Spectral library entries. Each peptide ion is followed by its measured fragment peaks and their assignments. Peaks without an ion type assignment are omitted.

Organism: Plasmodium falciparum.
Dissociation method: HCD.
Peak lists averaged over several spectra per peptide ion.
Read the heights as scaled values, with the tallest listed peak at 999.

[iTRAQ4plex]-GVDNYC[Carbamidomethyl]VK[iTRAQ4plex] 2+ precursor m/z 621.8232
m/z 136.076 intensité 56 (imm(Y))
m/z 145.109 intensité 188 (tag ion)
m/z 174.135 intensité 83 (a1)
m/z 202.131 intensité 168 (b1)
m/z 273.205 intensité 121 (a2)
m/z 291.216 intensité 999 (y1)
m/z 301.200 intensité 155 (b2)
m/z 390.285 intensité 186 (y2)
m/z 416.228 intensité 521 (b3)
m/z 530.271 intensité 185 (b4)
m/z 533.289 intensité 32 (y3-NH3)
m/z 550.316 intensité 226 (y3)
m/z 612.817 intensité 93 (parent-H2O²⁺)
m/z 613.312 intensité 166 (parent-NH3²⁺)
m/z 665.339 intensité 81 (a5)
m/z 693.335 intensité 122 (b5)
m/z 713.379 intensité 111 (y4)
m/z 825.366 intensité 37 (a6)
m/z 827.423 intensité 251 (y5)
m/z 853.367 intensité 81 (b6)
m/z 942.449 intensité 117 (y6)
m/z 952.435 intensité 45 (b7)
m/z 953.422 intensité 34 (b7 M+1)
m/z 1041.521 intensité 37 (y7)
Match probability: 0.99

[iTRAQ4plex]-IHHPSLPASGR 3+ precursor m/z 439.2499
m/z 145.109 intensité 50 (tag ion)
m/z 158.092 intensité 56 (y1-NH3)
m/z 175.119 intensité 57 (y1)
m/z 235.119 intensité 36 (internal HP)
m/z 319.172 intensité 48 (y3)
m/z 349.697 intensité 29 (b5-H2O²⁺)
m/z 367.258 intensité 27 (a2)
m/z 390.210 intensité 137 (y4)
m/z 395.253 intensité 174 (b2)
m/z 469.252 intensité 32 (y5-H2O)
m/z 470.235 intensité 59 (y5-NH3)
m/z 487.263 intensité 999 (y5)
m/z 504.317 intensité 154 (a3)
m/z 532.312 intensité 120 (b3)
m/z 600.347 intensité 162 (y6)
m/z 669.369 intensité 23 (y7-H2O)
m/z 687.379 intensité 195 (y7)
m/z 784.432 intensité 120 (y8)
Match probability: 0.99

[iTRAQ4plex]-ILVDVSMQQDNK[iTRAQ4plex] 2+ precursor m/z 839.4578
m/z 145.109 intensité 823 (tag ion)
m/z 230.198 intensité 199 (a1)
m/z 258.193 intensité 375 (b1)
m/z 260.106 intensité 31 (internal MQ)
m/z 291.215 intensité 490 (y1)
m/z 328.186 intensité 37 (internal LVD)
m/z 343.283 intensité 35 (a2)
m/z 371.277 intensité 363 (b2)
m/z 387.249 intensité 29 (y2-H2O)
m/z 388.231 intensité 229 (y2-NH3)
m/z 405.258 intensité 915 (y2)
m/z 442.351 intensité 119 (a3)
m/z 470.346 intensité 249 (b3)
m/z 503.258 intensité 30 (y3-NH3)
m/z 520.285 intensité 251 (y3)
m/z 585.373 intensité 999 (b4)
m/z 630.333 intensité 59 (y4-H2O)
m/z 631.317 intensité 134 (y4-NH3)
m/z 648.344 intensité 174 (y4)
m/z 656.447 intensité 32 (a5)
m/z 684.442 intensité 154 (b5)
m/z 753.463 intensité 100 (b6-H2O)
m/z 758.390 intensité 44 (y5-H2O)
m/z 759.376 intensité 122 (y5-NH3)
m/z 771.473 intensité 80 (b6)
m/z 776.403 intensité 102 (y5)
m/z 907.443 intensité 114 (y6)
m/z 977.449 intensité 51 (y7-NH3)
m/z 994.475 intensité 206 (y7)
m/z 1093.543 intensité 97 (y8)
m/z 1208.572 intensité 95 (y9)
m/z 1307.639 intensité 52 (y10)
m/z 1420.724 intensité 41 (y11)
Match probability: 0.99

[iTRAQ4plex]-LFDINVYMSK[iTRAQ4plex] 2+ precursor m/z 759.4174
m/z 136.076 intensité 115 (imm(Y))
m/z 145.109 intensité 142 (tag ion)
m/z 291.215 intensité 439 (y1)
m/z 378.247 intensité 444 (y2)
m/z 509.287 intensité 351 (y3)
m/z 520.289 intensité 999 (b3)
m/z 633.374 intensité 130 (b4)
m/z 672.350 intensité 392 (y4)
m/z 747.416 intensité 217 (b5)
m/z 771.422 intensité 112 (y5)
m/z 846.485 intensité 120 (b6)
m/z 885.462 intensité 145 (y6)
m/z 886.471 intensité 148 (y6 M+1)
m/z 998.537 intensité 102 (y7)
Match probability: 0.99